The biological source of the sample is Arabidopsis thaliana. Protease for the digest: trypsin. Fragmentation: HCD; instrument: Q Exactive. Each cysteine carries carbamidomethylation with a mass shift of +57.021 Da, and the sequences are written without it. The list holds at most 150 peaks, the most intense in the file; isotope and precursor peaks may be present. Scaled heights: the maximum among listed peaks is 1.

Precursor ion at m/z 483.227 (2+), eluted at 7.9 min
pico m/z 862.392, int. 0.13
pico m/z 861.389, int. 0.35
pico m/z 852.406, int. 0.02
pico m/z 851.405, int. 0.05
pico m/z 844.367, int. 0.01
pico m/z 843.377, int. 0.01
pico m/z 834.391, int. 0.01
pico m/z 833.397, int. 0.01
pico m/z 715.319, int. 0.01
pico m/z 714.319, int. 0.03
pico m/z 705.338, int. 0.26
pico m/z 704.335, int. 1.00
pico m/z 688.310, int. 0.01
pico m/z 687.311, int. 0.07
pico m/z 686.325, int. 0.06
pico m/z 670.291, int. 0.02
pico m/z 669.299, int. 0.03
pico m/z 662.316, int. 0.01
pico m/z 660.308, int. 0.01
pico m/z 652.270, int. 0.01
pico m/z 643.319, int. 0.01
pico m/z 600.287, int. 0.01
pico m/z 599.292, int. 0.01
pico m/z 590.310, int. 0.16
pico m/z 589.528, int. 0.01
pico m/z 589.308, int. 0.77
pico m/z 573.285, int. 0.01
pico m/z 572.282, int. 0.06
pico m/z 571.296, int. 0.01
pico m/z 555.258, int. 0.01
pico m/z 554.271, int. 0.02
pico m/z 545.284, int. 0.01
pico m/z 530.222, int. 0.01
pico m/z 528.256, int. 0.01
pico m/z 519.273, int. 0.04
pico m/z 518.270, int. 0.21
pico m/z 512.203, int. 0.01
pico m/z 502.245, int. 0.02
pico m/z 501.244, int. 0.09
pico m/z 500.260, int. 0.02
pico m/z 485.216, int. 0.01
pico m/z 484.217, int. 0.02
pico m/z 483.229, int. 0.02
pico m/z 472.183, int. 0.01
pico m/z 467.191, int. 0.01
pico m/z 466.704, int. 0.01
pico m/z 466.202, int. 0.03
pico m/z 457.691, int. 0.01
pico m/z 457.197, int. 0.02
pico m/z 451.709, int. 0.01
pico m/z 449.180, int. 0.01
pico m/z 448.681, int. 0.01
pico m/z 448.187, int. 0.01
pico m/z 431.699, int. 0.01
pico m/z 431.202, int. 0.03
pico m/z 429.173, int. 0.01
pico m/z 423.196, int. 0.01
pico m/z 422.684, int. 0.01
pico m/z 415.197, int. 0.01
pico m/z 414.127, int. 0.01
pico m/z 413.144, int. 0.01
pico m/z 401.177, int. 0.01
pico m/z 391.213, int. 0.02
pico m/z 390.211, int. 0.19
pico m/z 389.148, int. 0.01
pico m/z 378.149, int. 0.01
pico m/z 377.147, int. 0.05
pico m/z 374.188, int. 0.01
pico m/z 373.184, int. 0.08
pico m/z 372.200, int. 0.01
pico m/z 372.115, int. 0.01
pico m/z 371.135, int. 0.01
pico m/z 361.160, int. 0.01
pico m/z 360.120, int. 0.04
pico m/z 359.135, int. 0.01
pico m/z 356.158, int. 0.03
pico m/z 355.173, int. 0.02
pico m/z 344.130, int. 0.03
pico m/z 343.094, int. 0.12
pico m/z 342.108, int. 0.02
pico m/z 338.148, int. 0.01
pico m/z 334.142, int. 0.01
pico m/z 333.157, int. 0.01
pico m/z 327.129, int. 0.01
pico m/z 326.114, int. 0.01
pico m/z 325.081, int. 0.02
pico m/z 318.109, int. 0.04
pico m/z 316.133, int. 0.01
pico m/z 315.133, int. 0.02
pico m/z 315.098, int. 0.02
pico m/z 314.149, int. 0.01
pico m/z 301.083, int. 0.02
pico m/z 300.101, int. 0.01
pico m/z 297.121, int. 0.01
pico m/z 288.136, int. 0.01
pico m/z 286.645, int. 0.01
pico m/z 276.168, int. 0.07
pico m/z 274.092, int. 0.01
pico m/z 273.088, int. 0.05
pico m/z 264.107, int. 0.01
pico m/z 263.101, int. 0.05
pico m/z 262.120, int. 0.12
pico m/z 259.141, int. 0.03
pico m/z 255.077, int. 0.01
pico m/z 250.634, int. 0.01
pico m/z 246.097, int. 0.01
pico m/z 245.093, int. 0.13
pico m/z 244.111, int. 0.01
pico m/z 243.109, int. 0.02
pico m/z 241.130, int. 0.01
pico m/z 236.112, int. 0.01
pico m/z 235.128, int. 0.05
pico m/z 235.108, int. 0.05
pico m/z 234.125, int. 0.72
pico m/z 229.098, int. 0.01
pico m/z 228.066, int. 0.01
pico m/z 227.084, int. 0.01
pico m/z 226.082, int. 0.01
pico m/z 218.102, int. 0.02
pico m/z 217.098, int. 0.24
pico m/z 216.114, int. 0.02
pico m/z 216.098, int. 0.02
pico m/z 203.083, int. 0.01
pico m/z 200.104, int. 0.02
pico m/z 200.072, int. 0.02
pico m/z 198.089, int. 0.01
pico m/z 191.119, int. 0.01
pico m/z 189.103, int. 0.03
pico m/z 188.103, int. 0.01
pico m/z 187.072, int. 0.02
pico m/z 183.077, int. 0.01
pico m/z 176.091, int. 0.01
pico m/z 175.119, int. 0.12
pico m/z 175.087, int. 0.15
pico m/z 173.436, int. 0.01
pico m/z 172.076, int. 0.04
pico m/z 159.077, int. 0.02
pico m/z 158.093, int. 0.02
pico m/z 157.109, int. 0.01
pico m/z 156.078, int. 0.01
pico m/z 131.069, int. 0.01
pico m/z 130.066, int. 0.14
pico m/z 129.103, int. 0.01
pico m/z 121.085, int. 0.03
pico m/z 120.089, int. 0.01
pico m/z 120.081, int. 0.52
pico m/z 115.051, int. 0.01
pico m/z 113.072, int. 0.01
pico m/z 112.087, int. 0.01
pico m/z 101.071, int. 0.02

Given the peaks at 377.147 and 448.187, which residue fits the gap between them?
It works out to 71.040, which fits alanine (A) (residue mass 71.037).

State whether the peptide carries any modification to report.
No, none.

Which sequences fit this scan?
NFDAQNTR
P(correct): 99%
Other candidates: none found

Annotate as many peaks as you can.
704.335 y6, 589.308 y5, 234.125 a2, 120.081 imm F, 705.338 y6 iso1, 518.270 y4, 390.211 y3, 590.310 y5 iso1, 245.093 b2-NH3, 262.120 b2, 175.119 y1, 501.244 y4-NH3, 373.184 y3-NH3, 276.168 y2, 687.311 y6-NH3, 686.325 y6-H2O, 572.282 y5-NH3, 851.405 y7, 377.147 b3, 235.108 internal FD-CO, 263.101 internal FD, 235.128 a2 iso1, 360.120 b3-NH3, 519.273 y4 iso1, 259.141 y2-NH3, 121.085 imm F iso1, 158.093 y1-NH3, 391.213 y3 iso1, 200.104 internal AQ, 500.260 y4-H2O, 852.406 y7 iso1, 101.071 imm Q, 159.077 internal DA-CO, 483.229 p(2+), 187.072 internal DA, 216.098 internal NT, 243.109 internal QN, 502.245 y4-NH3 iso1, 315.133 internal DAQ, 359.135 b3-H2O, 573.285 y5-NH3 iso1, 374.188 y3-NH3 iso1, 429.173 internal DAQN, 688.310 y6-NH3 iso1, 571.296 y5-H2O, 112.087 imm R-NH3, 246.097 b2-NH3 iso1, 314.149 internal AQN, 833.397 y7-H2O, 250.634 y4-H2O(2+), 448.187 b4, 334.142 internal FDA, 372.200 y3-H2O, 415.197 internal AQNT, 378.149 b3 iso1, 157.109 y1-H2O, 236.112 internal FD-CO iso1, 286.645 y5-NH3(2+), 264.107 internal FD iso1, 198.089 internal NT-H2O, 188.103 internal NT-CO

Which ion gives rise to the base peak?
m/z 704.335 is identified as y6, representing the last 6 residues (DAQNTR), charge 1+.

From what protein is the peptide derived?
Serine/arginine-rich splicing factor RS41 (RS41, P92966), residues 102 to 109 (shared; other genes: 2).

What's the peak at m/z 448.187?
The m/z 448.187 peak is b4, meaning the first 4 residues (NFDA), charge 1+.

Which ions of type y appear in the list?
y1, y2, y3, y4, y5, y6 and y7.